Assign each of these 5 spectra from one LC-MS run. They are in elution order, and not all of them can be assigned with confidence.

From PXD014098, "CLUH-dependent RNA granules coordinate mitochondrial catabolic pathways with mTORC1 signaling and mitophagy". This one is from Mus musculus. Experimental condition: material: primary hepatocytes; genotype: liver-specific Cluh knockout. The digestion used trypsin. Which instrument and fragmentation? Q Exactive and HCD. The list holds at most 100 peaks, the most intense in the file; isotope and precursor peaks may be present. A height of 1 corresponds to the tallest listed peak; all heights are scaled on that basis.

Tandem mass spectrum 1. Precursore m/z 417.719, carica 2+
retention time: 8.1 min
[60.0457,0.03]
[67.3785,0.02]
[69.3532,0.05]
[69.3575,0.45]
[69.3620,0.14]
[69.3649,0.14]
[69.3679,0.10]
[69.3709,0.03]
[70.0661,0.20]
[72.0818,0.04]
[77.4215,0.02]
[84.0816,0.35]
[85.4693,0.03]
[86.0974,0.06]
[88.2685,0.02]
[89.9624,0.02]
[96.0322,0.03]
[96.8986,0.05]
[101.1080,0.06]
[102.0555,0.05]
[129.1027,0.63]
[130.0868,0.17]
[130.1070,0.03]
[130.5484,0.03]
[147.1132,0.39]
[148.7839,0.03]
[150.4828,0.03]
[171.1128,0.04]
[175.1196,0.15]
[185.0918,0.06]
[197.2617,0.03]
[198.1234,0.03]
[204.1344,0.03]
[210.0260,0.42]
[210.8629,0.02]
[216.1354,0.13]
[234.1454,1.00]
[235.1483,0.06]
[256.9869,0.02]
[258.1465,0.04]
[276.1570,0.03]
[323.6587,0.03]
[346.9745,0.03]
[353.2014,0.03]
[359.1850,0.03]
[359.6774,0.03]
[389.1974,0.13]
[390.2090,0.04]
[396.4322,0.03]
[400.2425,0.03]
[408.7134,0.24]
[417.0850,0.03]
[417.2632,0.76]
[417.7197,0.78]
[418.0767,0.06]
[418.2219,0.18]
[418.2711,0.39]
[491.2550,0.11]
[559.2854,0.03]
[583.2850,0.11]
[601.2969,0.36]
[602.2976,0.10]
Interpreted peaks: -
Ranking: no confident match

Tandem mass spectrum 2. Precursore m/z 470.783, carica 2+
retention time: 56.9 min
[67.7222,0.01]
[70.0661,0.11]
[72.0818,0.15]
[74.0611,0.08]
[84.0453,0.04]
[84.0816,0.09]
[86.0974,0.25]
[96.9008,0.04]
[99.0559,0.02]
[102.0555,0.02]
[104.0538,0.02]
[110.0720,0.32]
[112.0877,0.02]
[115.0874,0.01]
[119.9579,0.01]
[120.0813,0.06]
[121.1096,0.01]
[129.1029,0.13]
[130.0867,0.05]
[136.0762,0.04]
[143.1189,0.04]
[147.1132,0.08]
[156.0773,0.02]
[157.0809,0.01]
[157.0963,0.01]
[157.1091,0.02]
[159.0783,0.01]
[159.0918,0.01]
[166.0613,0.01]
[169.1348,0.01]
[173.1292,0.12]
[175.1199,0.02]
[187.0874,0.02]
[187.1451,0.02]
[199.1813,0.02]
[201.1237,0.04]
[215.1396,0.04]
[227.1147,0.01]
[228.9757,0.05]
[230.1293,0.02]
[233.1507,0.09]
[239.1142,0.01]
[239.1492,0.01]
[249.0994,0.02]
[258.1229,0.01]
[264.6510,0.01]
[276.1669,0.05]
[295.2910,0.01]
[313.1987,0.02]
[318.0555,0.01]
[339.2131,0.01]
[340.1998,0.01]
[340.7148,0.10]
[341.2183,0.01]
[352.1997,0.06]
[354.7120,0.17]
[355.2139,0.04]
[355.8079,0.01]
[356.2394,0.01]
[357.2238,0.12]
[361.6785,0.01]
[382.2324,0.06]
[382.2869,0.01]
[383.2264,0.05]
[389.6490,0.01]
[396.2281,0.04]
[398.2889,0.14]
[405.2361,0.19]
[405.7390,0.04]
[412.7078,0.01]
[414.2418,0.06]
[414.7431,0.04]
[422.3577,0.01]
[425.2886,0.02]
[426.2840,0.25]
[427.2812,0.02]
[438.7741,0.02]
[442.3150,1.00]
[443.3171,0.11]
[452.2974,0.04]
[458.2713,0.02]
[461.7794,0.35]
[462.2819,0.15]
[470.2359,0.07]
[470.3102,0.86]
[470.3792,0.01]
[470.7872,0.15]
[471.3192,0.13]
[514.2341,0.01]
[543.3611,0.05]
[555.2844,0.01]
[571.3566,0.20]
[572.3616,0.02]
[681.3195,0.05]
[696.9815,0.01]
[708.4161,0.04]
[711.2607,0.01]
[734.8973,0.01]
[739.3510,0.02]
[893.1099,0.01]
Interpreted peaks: 74.0611 (Imm-T); 86.0974 (Imm-L/I); 110.0720 (Imm-H); 112.0877 (Imm-R-NH3); 215.1396 (y2-H2O); 227.1147 (b2-NH3); 233.1507 (y2); 352.1997 (y3-H2O); 354.7120 (b6++); 355.2139 (b6++ M+1); 396.2281 (b7-H2O++); 405.2361 (b7++); 405.7390 (b7++ M+1); 458.2713 (b4); 461.7794 (p-H2O++); 462.2819 (p-H2O++ M+1); 543.3611 (a5); 571.3566 (b5); 572.3616 (b5 M+1); 708.4161 (b6)
Ranking:
1. SRTIIHTL	0.35

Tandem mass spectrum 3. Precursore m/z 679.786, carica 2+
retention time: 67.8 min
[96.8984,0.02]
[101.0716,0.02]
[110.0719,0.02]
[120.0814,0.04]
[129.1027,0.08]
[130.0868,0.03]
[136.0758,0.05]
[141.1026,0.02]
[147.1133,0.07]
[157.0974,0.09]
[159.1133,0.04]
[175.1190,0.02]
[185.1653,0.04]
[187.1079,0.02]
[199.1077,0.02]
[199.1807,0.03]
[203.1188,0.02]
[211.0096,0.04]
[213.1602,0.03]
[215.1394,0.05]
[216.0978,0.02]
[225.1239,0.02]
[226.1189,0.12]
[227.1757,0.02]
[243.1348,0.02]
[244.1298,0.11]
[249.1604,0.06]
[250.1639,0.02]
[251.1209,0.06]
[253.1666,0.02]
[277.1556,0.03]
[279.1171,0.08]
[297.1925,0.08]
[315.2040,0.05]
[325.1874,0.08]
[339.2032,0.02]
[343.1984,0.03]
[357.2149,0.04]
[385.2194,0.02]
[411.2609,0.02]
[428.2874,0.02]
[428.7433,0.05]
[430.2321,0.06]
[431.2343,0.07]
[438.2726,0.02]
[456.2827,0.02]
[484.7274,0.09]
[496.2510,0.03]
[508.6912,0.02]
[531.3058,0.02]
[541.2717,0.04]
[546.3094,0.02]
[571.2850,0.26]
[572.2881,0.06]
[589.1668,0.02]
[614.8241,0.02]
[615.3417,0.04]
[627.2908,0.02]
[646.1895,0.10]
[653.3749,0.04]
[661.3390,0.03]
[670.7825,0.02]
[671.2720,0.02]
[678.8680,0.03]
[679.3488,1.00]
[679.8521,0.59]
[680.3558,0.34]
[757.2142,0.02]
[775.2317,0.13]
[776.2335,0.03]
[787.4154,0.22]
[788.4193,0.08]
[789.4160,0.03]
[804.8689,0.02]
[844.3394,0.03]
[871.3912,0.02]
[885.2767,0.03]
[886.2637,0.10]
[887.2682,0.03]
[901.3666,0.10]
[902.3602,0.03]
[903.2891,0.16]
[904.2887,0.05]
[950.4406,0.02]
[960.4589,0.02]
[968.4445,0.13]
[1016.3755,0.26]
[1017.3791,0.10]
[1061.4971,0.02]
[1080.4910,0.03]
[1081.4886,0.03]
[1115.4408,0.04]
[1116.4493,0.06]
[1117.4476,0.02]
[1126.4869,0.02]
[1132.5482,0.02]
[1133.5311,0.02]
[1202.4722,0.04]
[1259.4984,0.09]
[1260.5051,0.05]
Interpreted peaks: -
Ranking: unknown

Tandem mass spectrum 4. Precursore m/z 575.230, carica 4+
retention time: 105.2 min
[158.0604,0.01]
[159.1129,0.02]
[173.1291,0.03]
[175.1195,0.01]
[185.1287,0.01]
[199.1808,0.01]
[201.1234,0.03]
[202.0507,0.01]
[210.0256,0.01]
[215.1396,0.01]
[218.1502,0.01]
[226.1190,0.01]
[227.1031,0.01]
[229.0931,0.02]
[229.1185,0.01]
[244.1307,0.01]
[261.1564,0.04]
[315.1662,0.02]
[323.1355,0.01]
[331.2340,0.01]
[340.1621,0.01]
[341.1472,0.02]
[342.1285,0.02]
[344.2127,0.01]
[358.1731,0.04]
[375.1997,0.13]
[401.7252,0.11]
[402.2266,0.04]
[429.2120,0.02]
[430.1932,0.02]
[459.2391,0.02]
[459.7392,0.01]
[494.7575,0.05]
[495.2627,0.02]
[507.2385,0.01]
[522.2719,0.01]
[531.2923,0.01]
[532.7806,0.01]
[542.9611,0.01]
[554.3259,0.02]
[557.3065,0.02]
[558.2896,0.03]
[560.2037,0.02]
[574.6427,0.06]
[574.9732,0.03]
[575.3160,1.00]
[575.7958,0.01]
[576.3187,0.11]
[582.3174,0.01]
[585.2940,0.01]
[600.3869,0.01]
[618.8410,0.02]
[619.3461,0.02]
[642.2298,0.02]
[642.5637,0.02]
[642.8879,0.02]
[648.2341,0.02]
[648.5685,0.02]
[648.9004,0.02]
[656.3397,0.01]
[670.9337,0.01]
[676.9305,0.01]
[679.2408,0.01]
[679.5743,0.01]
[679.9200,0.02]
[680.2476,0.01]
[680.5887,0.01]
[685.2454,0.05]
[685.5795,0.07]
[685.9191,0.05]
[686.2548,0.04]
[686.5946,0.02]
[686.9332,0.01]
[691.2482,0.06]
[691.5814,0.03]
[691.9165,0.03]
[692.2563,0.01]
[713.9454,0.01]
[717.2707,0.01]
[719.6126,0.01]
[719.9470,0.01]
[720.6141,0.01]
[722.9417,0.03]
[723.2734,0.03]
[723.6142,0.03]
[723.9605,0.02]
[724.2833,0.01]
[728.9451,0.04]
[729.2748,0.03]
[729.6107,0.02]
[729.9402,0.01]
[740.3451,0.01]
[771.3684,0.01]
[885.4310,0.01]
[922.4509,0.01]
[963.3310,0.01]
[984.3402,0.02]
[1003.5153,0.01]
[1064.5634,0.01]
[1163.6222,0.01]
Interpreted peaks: -
Ranking: no peptide assigned

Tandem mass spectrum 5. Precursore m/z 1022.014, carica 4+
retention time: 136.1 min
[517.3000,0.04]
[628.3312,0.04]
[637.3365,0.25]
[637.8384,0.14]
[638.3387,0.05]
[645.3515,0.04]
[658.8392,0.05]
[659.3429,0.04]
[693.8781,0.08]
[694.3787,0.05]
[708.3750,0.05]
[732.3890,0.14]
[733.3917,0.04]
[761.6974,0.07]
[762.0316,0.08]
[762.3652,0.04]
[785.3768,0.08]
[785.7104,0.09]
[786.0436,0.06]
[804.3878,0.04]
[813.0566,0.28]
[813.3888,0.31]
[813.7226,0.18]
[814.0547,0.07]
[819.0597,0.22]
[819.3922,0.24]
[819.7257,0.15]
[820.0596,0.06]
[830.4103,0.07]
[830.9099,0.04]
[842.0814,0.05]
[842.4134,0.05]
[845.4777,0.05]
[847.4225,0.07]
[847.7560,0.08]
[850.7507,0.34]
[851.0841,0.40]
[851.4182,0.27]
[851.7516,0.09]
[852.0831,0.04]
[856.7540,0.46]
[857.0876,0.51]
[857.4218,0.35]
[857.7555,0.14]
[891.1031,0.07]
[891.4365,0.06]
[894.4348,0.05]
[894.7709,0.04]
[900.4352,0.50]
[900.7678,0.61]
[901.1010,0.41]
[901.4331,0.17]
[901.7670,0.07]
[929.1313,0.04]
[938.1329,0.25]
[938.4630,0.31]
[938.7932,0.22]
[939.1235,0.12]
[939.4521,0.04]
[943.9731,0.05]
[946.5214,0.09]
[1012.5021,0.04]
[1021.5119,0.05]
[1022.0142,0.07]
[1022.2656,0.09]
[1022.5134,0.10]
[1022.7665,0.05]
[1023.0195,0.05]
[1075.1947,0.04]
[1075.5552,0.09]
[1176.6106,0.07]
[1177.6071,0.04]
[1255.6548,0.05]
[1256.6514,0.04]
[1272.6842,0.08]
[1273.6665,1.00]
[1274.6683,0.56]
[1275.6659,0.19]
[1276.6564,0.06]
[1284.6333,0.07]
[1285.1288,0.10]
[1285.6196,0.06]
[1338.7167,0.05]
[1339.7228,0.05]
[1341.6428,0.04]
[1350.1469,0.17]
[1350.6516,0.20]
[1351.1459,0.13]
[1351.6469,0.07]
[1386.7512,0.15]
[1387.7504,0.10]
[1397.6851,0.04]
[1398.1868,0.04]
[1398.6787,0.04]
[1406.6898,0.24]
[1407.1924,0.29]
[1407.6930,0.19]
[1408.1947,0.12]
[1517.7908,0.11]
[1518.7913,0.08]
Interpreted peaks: -
Ranking: no reliable match
Part of the spectrum fits: EGRVISHAISEHVEDAGVHSGDATLMLPTQTISQGAIEK (4+, m/z 1021.76): 517.3000 (y5); 732.3890 (y7); 845.4777 (y8); 946.5214 (y9); 1272.6842 (y12)